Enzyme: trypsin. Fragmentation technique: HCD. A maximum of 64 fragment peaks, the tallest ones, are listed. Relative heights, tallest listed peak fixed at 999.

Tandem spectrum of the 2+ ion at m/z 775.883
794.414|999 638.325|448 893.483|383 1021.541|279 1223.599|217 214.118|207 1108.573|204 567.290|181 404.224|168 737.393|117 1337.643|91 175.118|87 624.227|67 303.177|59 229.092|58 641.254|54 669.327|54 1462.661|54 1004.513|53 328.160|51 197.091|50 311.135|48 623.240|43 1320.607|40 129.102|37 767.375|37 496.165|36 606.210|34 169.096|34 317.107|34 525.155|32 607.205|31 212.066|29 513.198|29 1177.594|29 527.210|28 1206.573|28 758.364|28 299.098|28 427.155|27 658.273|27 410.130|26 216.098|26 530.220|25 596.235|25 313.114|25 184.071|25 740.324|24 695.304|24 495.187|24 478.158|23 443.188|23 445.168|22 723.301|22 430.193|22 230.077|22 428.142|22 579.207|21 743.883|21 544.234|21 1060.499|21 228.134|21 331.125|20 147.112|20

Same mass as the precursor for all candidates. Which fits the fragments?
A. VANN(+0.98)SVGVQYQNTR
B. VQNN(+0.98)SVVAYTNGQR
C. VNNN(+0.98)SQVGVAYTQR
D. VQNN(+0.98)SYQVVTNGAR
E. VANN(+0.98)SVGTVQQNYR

Answer: C

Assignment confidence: almost certain, 99%
Assignments: 794.41 is y7, 638.33 is y5, 893.48 is y8, 1021.54 is y9, 1223.60 is y11, 214.12 is b2, 1108.57 is y10, 567.29 is y4, 404.22 is y3, 737.39 is y6, 1337.64 is y12, 175.12 is y1, 303.18 is y2, 229.09 is int NN, 641.25 is b6-NH3, 669.33 is y12(2+), 1004.51 is y9-NH3, 328.16 is b3, 197.09 is b2-NH3, 311.14 is b3-NH3, 1320.61 is y12-NH3, 317.11 is int NN(+0.98)S, 513.20 is b5-NH3, 1206.57 is y11-NH3, 299.10 is int NN(+0.98)S-H2O, 658.27 is b6, 216.10 is int SQ, 530.22 is b5, 313.11 is int N(+0.98)SQ-H2O, 740.32 is b7-NH3, 443.19 is b4, 445.17 is int NN(+0.98)SQ, 430.19 is int N(+0.98)SQV, 230.08 is int NN(+0.98), 228.13 is int QV, 331.13 is int N(+0.98)SQ